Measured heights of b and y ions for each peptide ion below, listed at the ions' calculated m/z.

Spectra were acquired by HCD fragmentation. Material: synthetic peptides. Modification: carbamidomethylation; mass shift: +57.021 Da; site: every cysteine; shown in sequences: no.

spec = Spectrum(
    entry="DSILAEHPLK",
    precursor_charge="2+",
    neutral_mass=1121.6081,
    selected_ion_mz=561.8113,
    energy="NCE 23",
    data=[(147.113, 0.19, "y1"), (203.066, 0.17, "b2"), (260.197, 0.03, "y2"), (316.150, 0.68, "b3"), (357.250, 0.33, "y3"), (404.240, 0.16, "y7^2"), (429.234, 0.27, "b4"), (460.782, 0.43, "y8^2"), (494.309, 0.16, "y4"), (500.271, 0.11, "b5"), (504.298, 0.17, "y9^2"), (623.351, 0.30, "y5"), (629.314, 0.07, "b6"), (694.388, 1.00, "y6"), (766.373, 0.20, "b7"), (807.472, 0.91, "y7"), (920.556, 0.07, "y8"), (976.510, 0.09, "b9")]
)

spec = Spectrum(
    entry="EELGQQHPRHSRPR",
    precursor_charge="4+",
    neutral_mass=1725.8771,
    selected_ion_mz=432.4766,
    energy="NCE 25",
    data=[(259.092, 0.04, "b2"), (302.511, 0.02, "y7^3"), (348.197, 0.03, "y8^3"), (390.883, 0.13, "y9^3"), (433.569, 0.10, "y10^3"), (452.577, 1.00, "y11^3"), (490.271, 0.42, "y12^3"), (521.792, 0.03, "y8^2"), (533.285, 0.02, "y13^3"), (585.821, 0.04, "y9^2"), (678.361, 0.03, "y11^2")]
)

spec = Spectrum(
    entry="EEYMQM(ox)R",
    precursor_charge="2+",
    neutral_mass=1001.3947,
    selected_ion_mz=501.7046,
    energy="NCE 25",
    data=[(175.119, 0.13, "y1"), (259.092, 0.25, "b2"), (291.130, 0.16, "y4^2"), (322.154, 0.31, "y2"), (372.662, 0.64, "y5^2"), (422.156, 0.05, "b3"), (450.213, 1.00, "y3"), (581.253, 0.75, "y4"), (744.317, 0.70, "y5"), (873.359, 0.03, "y6")]
)

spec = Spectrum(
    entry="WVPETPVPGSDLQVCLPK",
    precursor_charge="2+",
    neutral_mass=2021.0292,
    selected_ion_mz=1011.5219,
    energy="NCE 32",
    data=[(147.113, 0.03, "y1"), (244.166, 0.31, "y2"), (286.155, 0.11, "b2"), (357.250, 0.05, "y3"), (383.208, 0.02, "b3"), (512.250, 0.01, "b4"), (517.280, 0.12, "y4"), (607.316, 0.45, "y11^2"), (613.298, 0.03, "b5"), (616.349, 0.07, "y5"), (656.850, 0.03, "y12^2"), (705.376, 0.05, "y13^2"), (710.351, 0.01, "b6"), (744.407, 0.05, "y6"), (755.900, 0.09, "y14^2"), (809.419, 0.02, "b7"), (857.491, 0.06, "y7"), (868.948, 0.19, "y16^2"), (918.482, 0.01, "y17^2"), (972.518, 0.04, "y8"), (1059.550, 0.03, "y9"), (1116.572, 0.06, "y10"), (1213.625, 1.00, "y11"), (1312.693, 0.04, "y12"), (1409.746, 0.45, "y13"), (1510.793, 0.06, "y14"), (1639.836, 0.01, "y15"), (1736.889, 0.07, "y16")]
)

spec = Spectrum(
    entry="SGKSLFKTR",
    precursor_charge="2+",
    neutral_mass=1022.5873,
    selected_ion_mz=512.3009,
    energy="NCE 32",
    data=[(175.119, 0.53, "y1"), (276.167, 0.08, "y2"), (276.169, 0.08, "y4^2"), (360.188, 0.16, "b4"), (376.227, 0.09, "y6^2"), (404.262, 0.12, "y3"), (440.274, 0.17, "y7^2"), (468.785, 0.16, "y8^2"), (473.272, 0.09, "b5"), (551.330, 0.31, "y4"), (664.414, 0.26, "y5"), (751.446, 1.00, "y6")]
)

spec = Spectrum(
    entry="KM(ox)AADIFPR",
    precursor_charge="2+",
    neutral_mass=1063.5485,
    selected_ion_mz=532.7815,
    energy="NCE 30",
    data=[(175.119, 0.05, "y1"), (272.172, 0.12, "y2"), (276.138, 0.09, "b2"), (347.175, 0.02, "b3"), (418.212, 0.01, "b4"), (419.240, 0.13, "y3"), (468.734, 0.04, "y8^2"), (532.324, 0.55, "y4"), (646.323, 0.01, "b6"), (647.351, 0.19, "y5"), (718.388, 0.25, "y6"), (789.425, 1.00, "y7"), (793.391, 0.04, "b7"), (936.461, 0.43, "y8")]
)

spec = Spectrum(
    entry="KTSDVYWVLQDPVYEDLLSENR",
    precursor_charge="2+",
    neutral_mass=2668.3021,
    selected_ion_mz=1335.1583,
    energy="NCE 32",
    data=[(159.095, 0.02, "immonium W"), (175.119, 0.05, "y1"), (230.150, 0.02, "b2"), (289.162, 0.13, "y2"), (317.182, 0.02, "b3"), (418.204, 0.03, "y3"), (432.209, 0.17, "b4"), (505.237, 0.14, "y4"), (531.277, 0.20, "b5"), (618.321, 0.06, "y5"), (694.341, 0.22, "b6"), (731.405, 0.21, "y6"), (846.432, 0.08, "y7"), (880.420, 0.22, "b7"), (975.474, 0.06, "y8"), (979.488, 0.29, "b8"), (1092.572, 0.13, "b9"), (1138.537, 0.07, "y9"), (1220.631, 0.06, "b10"), (1237.606, 0.01, "y10"), (1334.659, 0.46, "y11"), (1335.658, 1.00, "b11"), (1449.686, 0.08, "y12"), (1577.744, 0.04, "y13"), (1690.828, 0.04, "y14")]
)

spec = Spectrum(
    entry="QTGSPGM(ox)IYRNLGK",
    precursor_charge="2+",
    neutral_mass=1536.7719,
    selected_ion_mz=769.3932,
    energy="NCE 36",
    data=[(147.113, 0.70, "y1"), (204.134, 0.86, "y2"), (230.114, 0.75, "b2"), (317.218, 0.35, "y3"), (374.167, 0.22, "b4"), (582.813, 0.93, "y10^2"), (587.362, 0.28, "y5"), (705.364, 0.25, "y13^2"), (750.426, 1.00, "y6"), (863.510, 0.71, "y7"), (1164.619, 0.81, "y10")]
)

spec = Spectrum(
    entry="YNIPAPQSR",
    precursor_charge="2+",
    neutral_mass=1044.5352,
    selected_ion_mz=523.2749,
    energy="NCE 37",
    data=[(175.119, 0.05, "y1"), (244.135, 0.02, "y4^2"), (262.151, 0.01, "y2"), (278.114, 0.61, "b2"), (328.180, 0.06, "y6^2"), (390.210, 0.01, "y3"), (391.198, 0.02, "b3"), (487.262, 0.13, "y4"), (558.299, 0.08, "y5"), (655.352, 1.00, "y6"), (768.436, 0.07, "y7"), (882.479, 0.02, "y8")]
)

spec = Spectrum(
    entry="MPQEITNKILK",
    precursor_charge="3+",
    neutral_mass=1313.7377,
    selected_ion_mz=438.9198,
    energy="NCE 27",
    data=[(147.113, 0.09, "y1"), (187.144, 0.01, "y3^2"), (229.101, 0.02, "b2"), (251.192, 0.01, "y4^2"), (260.197, 0.08, "y2"), (308.213, 0.01, "y5^2"), (357.159, 0.01, "b3"), (358.737, 0.02, "y6^2"), (373.281, 0.05, "y3"), (415.279, 0.02, "y7^2"), (479.800, 0.03, "y8^2"), (486.202, 0.05, "b4"), (501.376, 0.02, "y4"), (543.830, 0.10, "y9^2"), (592.356, 1.00, "y10^2"), (599.286, 0.02, "b5"), (615.419, 0.04, "y5"), (700.333, 0.01, "b6"), (716.466, 0.07, "y6"), (814.376, 0.01, "b7"), (829.551, 0.04, "y7"), (942.471, 0.01, "b8"), (958.593, 0.08, "y8"), (1086.652, 0.02, "y9")]
)

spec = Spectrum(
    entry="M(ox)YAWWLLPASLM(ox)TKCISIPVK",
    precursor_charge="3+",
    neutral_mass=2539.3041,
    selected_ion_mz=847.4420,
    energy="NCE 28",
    data=[(147.113, 0.10, "y1"), (311.106, 0.73, "b2"), (343.234, 0.57, "y3"), (382.143, 0.87, "b3"), (568.222, 0.14, "b4"), (732.402, 0.07, "y13^2"), (754.302, 0.09, "b5"), (780.928, 1.00, "y14^2"), (837.470, 0.42, "y15^2"), (867.386, 0.08, "b6"), (894.012, 0.28, "y16^2"), (987.052, 0.28, "y17^2"), (1080.091, 0.28, "y18^2"), (1115.610, 0.08, "y19^2"), (1560.849, 0.29, "y14")]
)

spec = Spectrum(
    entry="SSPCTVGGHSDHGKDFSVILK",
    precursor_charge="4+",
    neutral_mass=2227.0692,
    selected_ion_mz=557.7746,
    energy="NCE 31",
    data=[(147.113, 0.21, "y1"), (175.071, 0.36, "b2"), (187.144, 0.02, "y3^2"), (260.197, 0.15, "y2"), (373.281, 0.06, "y3"), (472.349, 0.02, "y4"), (475.289, 0.02, "y8^2"), (494.928, 0.04, "y13^3"), (503.800, 0.04, "y9^2"), (532.943, 0.06, "y15^3"), (559.381, 0.04, "y5"), (565.965, 0.02, "y16^3"), (572.330, 0.22, "y10^2"), (599.648, 0.11, "y17^3"), (629.843, 0.02, "y11^2"), (652.991, 0.15, "y18^3"), (673.359, 0.13, "y12^2"), (685.342, 1.00, "y19^3"), (706.450, 0.07, "y6"), (714.353, 0.02, "y20^3"), (741.889, 0.03, "y13^2"), (770.399, 0.05, "y14^2"), (798.910, 0.23, "y15^2"), (821.477, 0.10, "y7"), (848.444, 0.16, "y16^2"), (898.968, 0.17, "y17^2"), (949.572, 0.02, "y8"), (978.983, 0.09, "y18^2"), (1006.593, 0.02, "y9"), (1143.652, 0.02, "y10")]
)

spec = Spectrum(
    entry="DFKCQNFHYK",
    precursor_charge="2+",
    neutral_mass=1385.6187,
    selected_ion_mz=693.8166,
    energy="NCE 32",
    data=[(147.113, 0.54, "y1"), (310.176, 0.66, "y2"), (447.235, 0.34, "y3"), (539.232, 0.22, "b8^2"), (562.769, 0.60, "y8^2"), (594.303, 0.22, "y4"), (636.303, 0.58, "y9^2"), (940.398, 0.19, "b7"), (996.436, 1.00, "y7"), (1077.457, 0.18, "b8"), (1124.531, 0.22, "y8")]
)

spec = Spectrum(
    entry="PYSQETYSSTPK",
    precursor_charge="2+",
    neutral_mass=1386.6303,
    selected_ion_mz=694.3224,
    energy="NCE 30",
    data=[(147.113, 0.04, "y1"), (244.166, 0.40, "y2"), (261.123, 0.45, "b2"), (345.213, 0.05, "y3"), (348.155, 0.20, "b3"), (432.245, 0.05, "y4"), (476.214, 0.09, "b4"), (519.277, 0.11, "y5"), (605.257, 0.08, "b5"), (645.796, 0.04, "y11^2"), (682.341, 0.09, "y6"), (706.304, 0.05, "b6"), (783.388, 0.26, "y7"), (869.368, 0.04, "b7"), (912.431, 0.25, "y8"), (1040.490, 0.21, "y9"), (1127.521, 1.00, "y10"), (1290.585, 0.29, "y11")]
)